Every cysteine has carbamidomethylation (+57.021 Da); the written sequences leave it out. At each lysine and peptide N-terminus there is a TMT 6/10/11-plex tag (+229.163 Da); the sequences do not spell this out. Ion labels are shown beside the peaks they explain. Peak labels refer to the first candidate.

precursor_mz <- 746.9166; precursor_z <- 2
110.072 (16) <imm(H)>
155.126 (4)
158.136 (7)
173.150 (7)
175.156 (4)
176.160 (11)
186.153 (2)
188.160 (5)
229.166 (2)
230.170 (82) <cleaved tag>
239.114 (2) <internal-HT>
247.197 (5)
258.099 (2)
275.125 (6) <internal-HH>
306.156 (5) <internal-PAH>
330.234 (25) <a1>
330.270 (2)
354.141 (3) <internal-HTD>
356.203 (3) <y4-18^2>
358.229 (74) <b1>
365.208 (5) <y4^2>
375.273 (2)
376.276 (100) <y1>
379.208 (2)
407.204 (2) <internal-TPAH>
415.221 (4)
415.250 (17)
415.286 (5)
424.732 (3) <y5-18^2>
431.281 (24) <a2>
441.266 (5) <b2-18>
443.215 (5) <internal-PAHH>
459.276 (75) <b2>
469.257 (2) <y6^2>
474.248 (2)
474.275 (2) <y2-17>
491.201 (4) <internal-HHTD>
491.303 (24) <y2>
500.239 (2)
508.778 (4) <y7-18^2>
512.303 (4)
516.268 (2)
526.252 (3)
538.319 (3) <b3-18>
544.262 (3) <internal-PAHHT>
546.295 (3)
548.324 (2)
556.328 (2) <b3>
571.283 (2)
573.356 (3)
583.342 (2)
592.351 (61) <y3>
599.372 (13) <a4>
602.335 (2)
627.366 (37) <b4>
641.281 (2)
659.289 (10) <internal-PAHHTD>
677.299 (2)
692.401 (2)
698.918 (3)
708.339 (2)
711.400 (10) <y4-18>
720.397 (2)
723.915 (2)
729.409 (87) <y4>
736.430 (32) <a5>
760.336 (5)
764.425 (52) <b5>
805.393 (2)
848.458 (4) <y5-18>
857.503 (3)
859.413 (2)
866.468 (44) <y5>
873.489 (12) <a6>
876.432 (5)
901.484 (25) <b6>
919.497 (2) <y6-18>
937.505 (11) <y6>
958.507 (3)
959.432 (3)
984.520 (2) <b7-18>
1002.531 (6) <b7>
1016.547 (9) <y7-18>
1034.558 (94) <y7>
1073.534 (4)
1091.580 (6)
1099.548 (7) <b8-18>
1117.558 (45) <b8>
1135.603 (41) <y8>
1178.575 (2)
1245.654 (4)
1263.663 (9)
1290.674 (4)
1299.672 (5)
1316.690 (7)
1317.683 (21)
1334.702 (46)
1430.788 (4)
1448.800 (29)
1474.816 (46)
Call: QTPAHHTDK, 0.99
Modifications: only the fixed ones
Formula: C59[13C]8H107N17[15N]2O19
Calculated mass: 1491.8200 Da
Cleavages seen: 8 of 8
Protein match: Methylenetetrahydrofolate--tRNA-(uracil-5-)-methyltransferase TrmFO (trmFO, P64234)
Organism: Staphylococcus aureus
Measured neutral mass: 1491.819 Da
Stretches of unproven order: none

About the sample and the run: Sample species: Staphylococcus aureus. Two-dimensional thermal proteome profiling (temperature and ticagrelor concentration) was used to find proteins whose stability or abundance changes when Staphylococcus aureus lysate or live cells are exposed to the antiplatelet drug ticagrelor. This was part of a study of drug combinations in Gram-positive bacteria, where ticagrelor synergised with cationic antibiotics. Cells or lysate treated with ticagrelor doses, heated across a temperature range; soluble protein collected, processed by modified SP3, trypsin-digested, TMT-labelled, analysed by shotgun LC-MS/MS on a Q Exactive Orbitrap. Sample conditions: tmt mix: ticagrelor doses and temperatures (2D thermal proteome profiling). The enzyme used for digestion was trypsin. The mass spectrometer used for acquisition was Q Exactive.